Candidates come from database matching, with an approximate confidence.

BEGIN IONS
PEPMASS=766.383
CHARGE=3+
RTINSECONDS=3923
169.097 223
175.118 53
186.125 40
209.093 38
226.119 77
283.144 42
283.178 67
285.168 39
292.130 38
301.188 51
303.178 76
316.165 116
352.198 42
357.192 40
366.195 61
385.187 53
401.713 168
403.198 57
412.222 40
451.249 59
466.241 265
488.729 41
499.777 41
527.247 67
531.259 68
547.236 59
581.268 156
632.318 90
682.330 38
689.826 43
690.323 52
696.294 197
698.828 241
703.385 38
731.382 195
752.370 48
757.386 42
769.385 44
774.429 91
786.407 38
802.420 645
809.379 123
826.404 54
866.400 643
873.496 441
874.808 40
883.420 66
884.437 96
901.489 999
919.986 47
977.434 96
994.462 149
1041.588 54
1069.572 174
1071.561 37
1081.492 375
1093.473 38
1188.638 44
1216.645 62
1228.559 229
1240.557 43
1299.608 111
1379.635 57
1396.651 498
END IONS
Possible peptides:
- QRPYSVAVPAFSQGLDDYGAR: 98%
Modifications: none
Chemical formula: C102H153N29O32
Theoretical neutral mass: 2296.1236 Da
Intensity explained: 85%
Cleavages seen: 16 of 20
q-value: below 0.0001
Protein: BAR/IMD domain-containing adapter protein 2 (Baiap2, Q8BKX1)
Species: Mus musculus
Measured neutral mass: 2296.127 Da
Explained peaks: [(169.097, "int. PA"), (175.118, "y1"), (285.168, "b2"), (292.130, "int. YGA"), (303.178, "y3"), (316.165, "int. PAF"), (357.192, "b6-H2O^2+"), (366.195, "b6^2+"), (401.713, "b7^2+"), (403.198, "int. PAFS"), (451.249, "b8^2+"), (466.241, "y4"), (488.729, "y9-H2O^2+"), (499.777, "b9^2+"), (531.259, "int. PAFSQ"), (581.268, "y5"), (632.318, "b5"), (689.826, "y13-H2O^2+"), (690.323, "y13-H2O^2+ M+1"), (696.294, "y6"), (698.828, "y13^2+"), (703.385, "a6"), (731.382, "b6"), (774.429, "a7"), (802.420, "b7"), (809.379, "y7"), (866.400, "y8"), (873.496, "a8"), (901.489, "b8"), (977.434, "y9-NH3"), (994.462, "y9"), (1041.588, "a10"), (1069.572, "b10"), (1081.492, "y10"), (1216.645, "b11"), (1228.559, "y11"), (1299.608, "y12"), (1379.635, "y13-NH3"), (1396.651, "y13")]

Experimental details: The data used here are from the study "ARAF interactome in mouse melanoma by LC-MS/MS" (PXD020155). The sample was taken from Mus musculus. The sample: strain: NRAS-mutated mouse melanoma cells; material: cultured melanoma cells; medium: HAM F-12 with 10% fetal bovine serum; extract: anti-ARAF immunoprecipitation, on-bead tryptic digest. Digestion was done with trypsin. Tandem mass spectra were obtained on Q Exactive HF-X by means of HCD fragmentation.